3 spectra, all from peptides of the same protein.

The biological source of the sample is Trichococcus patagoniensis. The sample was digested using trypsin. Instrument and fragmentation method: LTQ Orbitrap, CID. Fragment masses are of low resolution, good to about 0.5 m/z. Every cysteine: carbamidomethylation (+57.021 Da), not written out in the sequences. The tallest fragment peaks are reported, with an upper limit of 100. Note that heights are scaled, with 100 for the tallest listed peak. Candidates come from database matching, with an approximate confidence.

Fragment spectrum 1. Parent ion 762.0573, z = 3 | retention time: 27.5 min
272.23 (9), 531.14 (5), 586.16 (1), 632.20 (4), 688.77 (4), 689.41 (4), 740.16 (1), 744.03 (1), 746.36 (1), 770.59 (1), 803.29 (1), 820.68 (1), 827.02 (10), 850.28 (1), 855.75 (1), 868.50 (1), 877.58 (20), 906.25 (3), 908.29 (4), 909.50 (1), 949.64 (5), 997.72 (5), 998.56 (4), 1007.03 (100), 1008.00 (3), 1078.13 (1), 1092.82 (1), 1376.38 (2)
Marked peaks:
| m/z | ion |
|---|---|
| 272.23 | y_2 |
| 531.14 | y_5 |
| 688.77 | b_12++ |
| 827.02 | b_14++ |
| 877.58 | b_15++ |
| 908.29 | y_8 |
| 1007.03 | b_18++ |
Best match: KLKTDYGQEEAIYLTGSDPR
Probability: 99%
Could also be: -

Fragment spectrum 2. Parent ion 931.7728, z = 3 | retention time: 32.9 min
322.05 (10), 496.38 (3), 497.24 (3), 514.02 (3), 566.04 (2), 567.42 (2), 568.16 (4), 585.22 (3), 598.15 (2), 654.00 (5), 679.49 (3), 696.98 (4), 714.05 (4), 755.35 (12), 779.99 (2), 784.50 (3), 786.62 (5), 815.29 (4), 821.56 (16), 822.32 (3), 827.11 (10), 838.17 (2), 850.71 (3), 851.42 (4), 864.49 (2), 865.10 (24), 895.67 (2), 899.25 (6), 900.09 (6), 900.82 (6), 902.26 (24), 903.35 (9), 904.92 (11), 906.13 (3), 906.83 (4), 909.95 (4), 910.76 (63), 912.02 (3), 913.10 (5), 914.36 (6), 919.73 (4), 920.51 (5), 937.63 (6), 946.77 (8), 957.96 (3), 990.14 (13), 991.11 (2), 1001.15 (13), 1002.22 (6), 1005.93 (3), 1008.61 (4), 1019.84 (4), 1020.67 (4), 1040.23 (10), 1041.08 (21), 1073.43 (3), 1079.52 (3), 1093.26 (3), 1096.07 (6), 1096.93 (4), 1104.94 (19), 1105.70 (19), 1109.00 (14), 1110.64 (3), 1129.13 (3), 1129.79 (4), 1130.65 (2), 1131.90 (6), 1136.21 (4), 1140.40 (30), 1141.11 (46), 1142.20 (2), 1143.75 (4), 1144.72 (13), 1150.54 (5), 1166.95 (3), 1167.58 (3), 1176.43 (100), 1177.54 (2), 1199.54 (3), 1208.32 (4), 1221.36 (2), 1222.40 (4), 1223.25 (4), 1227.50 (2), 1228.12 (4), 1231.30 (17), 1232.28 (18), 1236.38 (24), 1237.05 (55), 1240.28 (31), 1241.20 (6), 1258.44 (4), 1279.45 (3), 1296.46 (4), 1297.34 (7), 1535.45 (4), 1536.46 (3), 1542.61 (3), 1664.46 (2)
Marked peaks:
| m/z | ion |
|---|---|
| 322.05 | y_2 |
| 585.22 | b_6 |
| 755.35 | y_6 |
| 815.29 | b_8 |
| 827.11 | y_21+++ |
| 865.10 | y_22+++ |
| 902.26 | y_7 |
| 903.35 | y_7 isotope |
| 990.14 | y_16++ |
| 1001.15 | y_8 |
| 1002.22 | y_8 isotope |
| 1040.23 | y_17++ |
| 1093.26 | b_10 |
| 1104.94 | y_18++ |
| 1140.40 | y_19++ |
| 1150.54 | b_20++ |
| 1176.43 | y_20++ |
| 1221.36 | b_11 |
| 1231.30 | y_21-H2O++ or y_21-NH3++ |
| 1237.05 | b_22++ |
| 1240.28 | y_21++ |
| 1258.44 | y_10 |
Best match: SNIQAAETDYKTNVEKVFTCGDM(ox)R
Probability: 99%
Could also be: -

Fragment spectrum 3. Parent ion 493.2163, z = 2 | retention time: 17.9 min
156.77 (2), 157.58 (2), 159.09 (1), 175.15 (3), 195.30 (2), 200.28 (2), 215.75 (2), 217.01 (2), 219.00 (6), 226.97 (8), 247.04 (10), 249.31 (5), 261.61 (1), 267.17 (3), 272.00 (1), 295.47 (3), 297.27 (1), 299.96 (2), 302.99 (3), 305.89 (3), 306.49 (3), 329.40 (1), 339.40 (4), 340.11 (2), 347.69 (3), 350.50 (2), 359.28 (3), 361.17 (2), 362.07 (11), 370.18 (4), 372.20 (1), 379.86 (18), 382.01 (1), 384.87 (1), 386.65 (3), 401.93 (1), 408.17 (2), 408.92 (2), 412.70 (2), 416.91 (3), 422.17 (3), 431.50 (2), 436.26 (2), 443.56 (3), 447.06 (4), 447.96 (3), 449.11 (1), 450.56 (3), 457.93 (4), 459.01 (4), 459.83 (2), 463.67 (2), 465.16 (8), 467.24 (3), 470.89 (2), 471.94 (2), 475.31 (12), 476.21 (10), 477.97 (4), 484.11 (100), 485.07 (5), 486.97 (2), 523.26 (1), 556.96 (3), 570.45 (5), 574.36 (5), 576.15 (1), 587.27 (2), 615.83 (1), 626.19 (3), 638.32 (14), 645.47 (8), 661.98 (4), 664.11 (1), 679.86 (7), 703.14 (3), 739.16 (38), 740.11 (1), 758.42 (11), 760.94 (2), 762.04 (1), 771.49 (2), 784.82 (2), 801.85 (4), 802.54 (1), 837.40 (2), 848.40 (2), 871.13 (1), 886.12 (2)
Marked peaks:
| m/z | ion |
|---|---|
| 175.15 | y_1 |
| 219.00 | a_2 |
| 247.04 | b_2 |
| 484.11 | precursor-H2O++ |
| 638.32 | y_5 |
| 739.16 | y_6 |
| 740.11 | y_6 isotope |
Best match: VFTCGDMR
Probability: 98%
Could also be: -

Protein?
Glutamate synthase (NADH) small subunit (C8U37_10540, A0A2T5IMU9).

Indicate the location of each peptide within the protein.
KLKTDYGQEEAIYLTGSDPR (343-362), SNIQAAETDYKTNVEKVFTCGDMR (439-462), VFTCGDMR (455-462).

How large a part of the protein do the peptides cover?
In residues: 44 of 493, or 9%.